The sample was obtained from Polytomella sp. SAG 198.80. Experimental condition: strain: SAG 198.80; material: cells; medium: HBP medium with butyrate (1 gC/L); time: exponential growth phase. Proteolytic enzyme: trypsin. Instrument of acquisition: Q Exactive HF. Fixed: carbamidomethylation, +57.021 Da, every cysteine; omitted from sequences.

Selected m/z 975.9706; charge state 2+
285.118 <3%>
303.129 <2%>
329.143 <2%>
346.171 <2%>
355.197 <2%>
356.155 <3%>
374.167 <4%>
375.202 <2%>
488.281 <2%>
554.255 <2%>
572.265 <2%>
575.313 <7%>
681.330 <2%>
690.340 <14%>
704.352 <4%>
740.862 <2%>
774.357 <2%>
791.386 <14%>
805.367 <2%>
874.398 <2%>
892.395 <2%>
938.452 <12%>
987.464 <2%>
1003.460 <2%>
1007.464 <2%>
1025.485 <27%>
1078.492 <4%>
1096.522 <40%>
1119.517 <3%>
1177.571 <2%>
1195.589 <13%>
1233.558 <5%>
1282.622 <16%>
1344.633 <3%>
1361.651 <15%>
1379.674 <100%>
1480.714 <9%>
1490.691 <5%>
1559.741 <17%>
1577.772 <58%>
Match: ASSGAPTPSVASFSESLNNK - 99%
Precursor error: -3.3 ppm
Bond coverage: 13 of 19
Source protein: Alpha-1,4 glucan phosphorylase (PPAR00522_LOCUS10682, A0A7S0V133)
Protein positions: 50-69
Measured neutral mass: 1949.927 Da
Termini: one end was not made by the enzyme
Stretches of unproven order: A1-G4, L17-K20
Peak annotations: b(4)-H2O+ (285.12) | b(4)+ (303.13) | a(5)+ (346.17) | int PSVA (355.20) | b(5)-H2O+ (356.16) | b(5)+ (374.17) | y(4)+ (488.28) | b(7)-H2O+ (554.26) | b(7)+ (572.27) | y(5)+ (575.31) | y(13)-H2O++ (681.33) | y(13)++ (690.34) | y(6)+ (704.35) | y(14)++ (740.86) | y(7)-NH3+ (774.36) | y(7)+ (791.39) | y(8)+ (938.45) | y(9)+ (1025.49) | y(10)+ (1096.52) | y(11)-H2O+ (1177.57) | y(11)+ (1195.59) | y(12)+ (1282.62) | y(13)-H2O+ (1361.65) | y(13)+ (1379.67) | y(14)+ (1480.71) | y(15)+ (1577.77)